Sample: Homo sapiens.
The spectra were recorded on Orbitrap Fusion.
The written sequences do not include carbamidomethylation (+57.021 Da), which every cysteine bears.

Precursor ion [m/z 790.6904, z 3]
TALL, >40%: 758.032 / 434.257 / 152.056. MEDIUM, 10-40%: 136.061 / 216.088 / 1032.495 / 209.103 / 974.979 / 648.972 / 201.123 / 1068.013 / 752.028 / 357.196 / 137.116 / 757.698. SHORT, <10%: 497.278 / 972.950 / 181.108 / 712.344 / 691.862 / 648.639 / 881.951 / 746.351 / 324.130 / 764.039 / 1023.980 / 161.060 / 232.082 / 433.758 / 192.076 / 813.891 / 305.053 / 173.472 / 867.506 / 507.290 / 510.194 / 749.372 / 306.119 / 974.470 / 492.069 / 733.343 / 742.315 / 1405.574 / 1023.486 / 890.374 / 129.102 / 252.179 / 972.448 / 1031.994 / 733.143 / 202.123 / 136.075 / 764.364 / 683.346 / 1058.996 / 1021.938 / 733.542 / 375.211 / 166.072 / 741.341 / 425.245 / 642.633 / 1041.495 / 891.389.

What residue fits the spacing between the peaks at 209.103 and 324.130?
The spacing of 115.027 matches aspartate (D), whose residue mass is 115.027.

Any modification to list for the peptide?
Yes. Reportable: a heavy SILAC label on K6, phosphorylation on S13, a heavy SILAC label on R16 and a heavy SILAC label on R20.

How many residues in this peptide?
A total of 20 residues.

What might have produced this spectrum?
HADGEK[+8.0142]EDQFNGS[+79.9663]PPR[+10.0083]PQPR[+10.0083]
Assignment confidence: 99%

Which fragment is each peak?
{"181.108": "a2", "209.103": "b2", "306.119": "b3-H2O", "324.130": "b3", "434.257": "y7++", "497.278": "y9-H3PO4++", "507.290": "y4", "510.194": "b5", "691.862": "y12-H3PO4++", "749.372": "y13-H3PO4++", "758.032": "precursor-H3PO4+++", "813.891": "y14-H3PO4++", "867.506": "y7", "881.951": "y15-H3PO4++", "890.374": "b8", "891.389": "b8 isotope", "974.979": "y17-H3PO4++", "1023.980": "y17++", "1032.495": "y18-H3PO4++", "1068.013": "y19-H3PO4++", "1405.574": "b13-H3PO4"}

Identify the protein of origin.
Protein virilizer homolog (VIRMA, Q69YN4), residues 161 to 180.

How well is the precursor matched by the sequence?
The expected m/z is 790.6921, making the error -2.1 ppm.